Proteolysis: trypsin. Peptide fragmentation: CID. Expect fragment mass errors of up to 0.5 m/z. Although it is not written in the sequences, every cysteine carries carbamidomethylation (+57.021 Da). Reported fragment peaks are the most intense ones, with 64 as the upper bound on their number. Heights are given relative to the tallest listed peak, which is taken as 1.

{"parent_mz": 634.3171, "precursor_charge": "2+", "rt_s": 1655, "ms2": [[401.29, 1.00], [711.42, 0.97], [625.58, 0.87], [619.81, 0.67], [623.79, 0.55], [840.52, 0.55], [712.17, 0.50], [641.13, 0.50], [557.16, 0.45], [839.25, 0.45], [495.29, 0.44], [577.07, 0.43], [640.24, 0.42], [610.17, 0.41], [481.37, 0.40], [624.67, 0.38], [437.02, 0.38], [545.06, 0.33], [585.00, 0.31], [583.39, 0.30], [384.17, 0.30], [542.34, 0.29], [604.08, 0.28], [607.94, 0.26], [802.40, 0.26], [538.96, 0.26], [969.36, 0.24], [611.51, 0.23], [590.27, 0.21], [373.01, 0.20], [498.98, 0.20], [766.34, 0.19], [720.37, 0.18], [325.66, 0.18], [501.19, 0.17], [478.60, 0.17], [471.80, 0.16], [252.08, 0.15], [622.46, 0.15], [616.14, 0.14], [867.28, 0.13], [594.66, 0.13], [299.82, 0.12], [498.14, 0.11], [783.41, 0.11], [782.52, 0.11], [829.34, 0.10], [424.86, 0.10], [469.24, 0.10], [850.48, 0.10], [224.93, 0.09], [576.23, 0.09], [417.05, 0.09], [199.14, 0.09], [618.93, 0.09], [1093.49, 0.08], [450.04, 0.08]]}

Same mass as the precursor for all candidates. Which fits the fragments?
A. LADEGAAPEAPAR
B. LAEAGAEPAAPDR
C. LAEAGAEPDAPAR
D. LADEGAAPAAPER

D fits best. b and y ions with a match: 8 for A, 2 for B, 2 for C and 11 for D.

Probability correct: 0.99
Peaks accounted for: 401.29: y3; 640.24: y6; 711.42: y7; 782.52: y8; 839.25: y9; 542.34: y11++; 557.16: b6; 867.28: b10; 1093.49: b12; 610.17: b7-H2O; 625.58: p-H2O++